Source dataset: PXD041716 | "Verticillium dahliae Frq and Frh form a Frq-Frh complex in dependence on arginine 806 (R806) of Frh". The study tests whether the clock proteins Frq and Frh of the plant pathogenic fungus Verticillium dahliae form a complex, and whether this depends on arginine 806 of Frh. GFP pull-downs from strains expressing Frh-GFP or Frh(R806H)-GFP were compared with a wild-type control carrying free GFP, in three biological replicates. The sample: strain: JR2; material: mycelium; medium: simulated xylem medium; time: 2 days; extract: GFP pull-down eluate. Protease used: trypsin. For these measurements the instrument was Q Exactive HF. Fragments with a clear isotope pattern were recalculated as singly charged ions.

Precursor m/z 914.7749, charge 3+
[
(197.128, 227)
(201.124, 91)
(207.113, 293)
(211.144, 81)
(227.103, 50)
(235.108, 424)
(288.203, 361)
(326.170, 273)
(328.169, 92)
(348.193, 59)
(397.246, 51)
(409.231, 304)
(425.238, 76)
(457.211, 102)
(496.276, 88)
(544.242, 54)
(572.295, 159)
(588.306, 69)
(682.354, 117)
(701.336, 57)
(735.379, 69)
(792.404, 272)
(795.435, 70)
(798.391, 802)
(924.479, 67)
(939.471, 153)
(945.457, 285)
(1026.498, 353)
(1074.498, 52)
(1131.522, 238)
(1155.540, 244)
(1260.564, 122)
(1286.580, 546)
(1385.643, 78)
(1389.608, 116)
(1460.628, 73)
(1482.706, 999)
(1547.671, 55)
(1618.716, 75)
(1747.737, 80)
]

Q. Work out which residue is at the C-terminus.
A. Arginine, symbol R.

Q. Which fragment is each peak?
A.
- y3 +PHR, 409.23
- y4 +Y, 572.30
- y5 +E, 701.34
- y6 +P, 798.39
- y7 +F, 945.46
- y8 +E, 1074.50
- y9 +G, 1131.52
- y10 +E, 1260.56
- y11 +E, 1389.61
- y12 +A, 1460.63
- y13 +S, 1547.67
- y14 +A, 1618.72
- y15 +E, 1747.74
- b2 +VT, 201.12
- int(PLD), 326.17
- int(PLDV), 425.24
- int(PLDVA), 496.28
- int(PLDVAW), 682.35

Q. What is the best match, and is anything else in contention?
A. VTPLDVAWLEASAEEGEFPEYPHR [very strong, 99%]

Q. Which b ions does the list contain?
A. b2.

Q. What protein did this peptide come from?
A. Clustered mitochondria protein homolog (CLU1, A0A444RVN0), residues 573 to 596.

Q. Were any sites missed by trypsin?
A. No, none.